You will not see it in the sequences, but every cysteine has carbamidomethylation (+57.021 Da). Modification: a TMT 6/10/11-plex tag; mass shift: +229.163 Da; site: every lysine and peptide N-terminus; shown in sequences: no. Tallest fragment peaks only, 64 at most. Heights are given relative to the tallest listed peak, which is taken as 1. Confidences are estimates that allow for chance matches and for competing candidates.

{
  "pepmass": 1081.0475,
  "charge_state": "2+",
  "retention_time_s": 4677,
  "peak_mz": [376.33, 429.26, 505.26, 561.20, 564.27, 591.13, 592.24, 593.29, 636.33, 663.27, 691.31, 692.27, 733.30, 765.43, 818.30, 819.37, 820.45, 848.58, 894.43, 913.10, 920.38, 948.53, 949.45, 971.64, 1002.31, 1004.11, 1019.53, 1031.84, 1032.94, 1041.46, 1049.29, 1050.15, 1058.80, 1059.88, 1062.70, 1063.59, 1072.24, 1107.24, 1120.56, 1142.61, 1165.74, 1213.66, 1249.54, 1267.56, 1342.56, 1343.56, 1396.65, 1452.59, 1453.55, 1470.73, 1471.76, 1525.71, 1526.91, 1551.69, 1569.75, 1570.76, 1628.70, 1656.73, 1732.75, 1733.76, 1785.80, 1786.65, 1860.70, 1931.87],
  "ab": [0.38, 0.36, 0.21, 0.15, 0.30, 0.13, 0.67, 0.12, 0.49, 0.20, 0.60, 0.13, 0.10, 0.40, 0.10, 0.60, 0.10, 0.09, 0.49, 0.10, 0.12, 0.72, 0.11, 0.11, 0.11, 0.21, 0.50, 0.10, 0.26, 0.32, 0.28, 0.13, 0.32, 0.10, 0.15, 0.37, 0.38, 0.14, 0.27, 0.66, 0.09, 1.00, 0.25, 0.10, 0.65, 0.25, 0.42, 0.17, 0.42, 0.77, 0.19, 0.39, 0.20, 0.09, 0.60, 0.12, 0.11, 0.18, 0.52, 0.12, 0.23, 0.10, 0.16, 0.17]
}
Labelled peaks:
y1 +K 376.33
y2 +E 505.26
y3 +M 636.33
y4 +E 765.43
y5 +E 894.43
y6 +F 1041.46
y7 +T 1142.61
y8 +A 1213.66
y9 +E 1342.56
y10 +Q 1470.73
y11 +V 1569.75
y12 +Y 1732.75
b2 +AQ 429.26
b3 +Y 592.24
b4 +V 691.31
b5 +Q 819.37
b6 +E 948.53
b7 +A 1019.53
b8 +T 1120.56
b9 +F 1267.56
b10 +E 1396.65
b11 +E 1525.71
b12 +M 1656.73
b13 +E 1785.80
y10-H2O 1452.59
y11-H2O 1551.69
b9-H2O 1249.54
a3 564.27
precursor-H2O^2 1072.24
b3 iso1 593.29
b4 iso1 692.27
b5 iso1 820.45
b6 iso1 949.45
y9 iso1 1343.56
y10 iso1 1471.76
b11 iso1 1526.91
y11 iso1 1570.76
y12 iso1 1733.76
b13 iso1 1786.65
Likeliest peptide: AQYVQEATFEEMEK
Estimated probability: 99%
Also possible: none found
Mods: only the fixed ones | Elemental formula: C90[13C]8H151N19[15N]2O31S | Calculated monoisotopic mass: 2160.0815 Da | Share of listed intensity explained: 77% | From protein: Afamin (AFM, P43652) | Position in protein: 52-65 | Protein's organism: Homo sapiens | Cleavage: one end was not made by the enzyme | Order taken from the database: A1-Q2

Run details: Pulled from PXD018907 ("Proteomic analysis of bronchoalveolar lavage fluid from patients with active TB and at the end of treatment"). The biological source of the sample is Homo sapiens. BALF supernatant filtered, concentrated, albumin/IgG depleted, acetone precipitated, FASP trypsin digestion, TMT 10-plex labelling, pooled, C18 StageTip high-pH fractionation (10 fractions); nanoLC C18, Orbitrap Fusion Lumos, positive DDA SPS-MS3. Experimental condition: material: bronchoalveolar lavage fluid supernatant; mixed groups: active TB pretreatment and end of treatment in one TMT set; extract: albumin and IgG depleted, C18 StageTip fractionated peptides; fraction: fraction 4. The digest was prepared with trypsin. MS instrument: Orbitrap Fusion Lumos | fragmentation: CID. Expect fragment mass errors of up to 0.5 m/z.